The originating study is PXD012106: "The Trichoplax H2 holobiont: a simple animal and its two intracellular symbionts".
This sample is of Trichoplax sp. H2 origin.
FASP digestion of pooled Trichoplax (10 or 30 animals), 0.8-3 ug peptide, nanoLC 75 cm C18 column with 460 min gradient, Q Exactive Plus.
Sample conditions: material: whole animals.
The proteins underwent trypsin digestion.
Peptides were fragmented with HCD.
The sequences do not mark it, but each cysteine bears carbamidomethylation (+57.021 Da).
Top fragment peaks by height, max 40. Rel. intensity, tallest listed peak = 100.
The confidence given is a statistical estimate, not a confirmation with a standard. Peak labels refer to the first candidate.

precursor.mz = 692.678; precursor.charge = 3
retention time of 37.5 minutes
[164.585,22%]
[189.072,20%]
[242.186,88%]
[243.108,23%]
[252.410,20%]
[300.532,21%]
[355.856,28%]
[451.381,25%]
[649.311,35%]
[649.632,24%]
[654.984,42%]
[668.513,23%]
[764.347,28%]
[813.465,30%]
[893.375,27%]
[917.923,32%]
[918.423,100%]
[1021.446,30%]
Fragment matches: b_2 at 242.19; int NQ at 243.11; y_6 at 649.31; y_17(3+) at 654.98; y_7 at 764.35; b_7 at 813.47; y_8 at 893.38; y_16(2+) at 917.92; y_9 at 1021.45
Hits:
1) IKNQSNKIEQEDSAQSEK, probability 90%
Calculated monoisotopic mass: 2075.0131 Da | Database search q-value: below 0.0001 | From protein: GYF domain-containing protein (TRIADDRAFT_28719, B3S4G1) | Precursor neutral mass: 2075.012 Da | Residues the ladder does not order: N3-K7, I8-E9, S13-K18